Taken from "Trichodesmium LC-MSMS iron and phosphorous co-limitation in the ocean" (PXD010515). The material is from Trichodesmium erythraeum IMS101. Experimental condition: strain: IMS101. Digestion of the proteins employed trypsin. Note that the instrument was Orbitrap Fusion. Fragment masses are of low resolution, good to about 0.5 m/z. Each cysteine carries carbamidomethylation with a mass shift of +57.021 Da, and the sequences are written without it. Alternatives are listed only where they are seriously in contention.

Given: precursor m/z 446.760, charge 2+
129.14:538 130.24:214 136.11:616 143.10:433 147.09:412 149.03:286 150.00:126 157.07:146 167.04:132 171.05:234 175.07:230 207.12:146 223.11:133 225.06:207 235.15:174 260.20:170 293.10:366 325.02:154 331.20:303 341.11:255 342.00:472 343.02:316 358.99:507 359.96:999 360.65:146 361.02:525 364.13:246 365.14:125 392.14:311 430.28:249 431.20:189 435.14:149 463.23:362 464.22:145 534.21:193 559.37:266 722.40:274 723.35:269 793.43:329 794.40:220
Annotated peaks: 129.14: y1-H2O, 136.11: imm(Y), 143.10: a2, 147.09: y1, 171.05: b2, 260.20: y2, 331.20: y3, 430.28: y4, 463.23: b4, 464.22: b4 13C, 559.37: y5, 722.40: y6, 793.43: y7
Leading candidate: VAYEVAIK
Confidence in the match: confident, 99%
Modified residues: none | Matched intensity: 37% | Backbone bonds with an ion: 7 of 7 | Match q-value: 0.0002 | Source protein: Tetratricopeptide TPR_2 (Tery_3796, Q10Y32) | Observed mass: 891.505 Da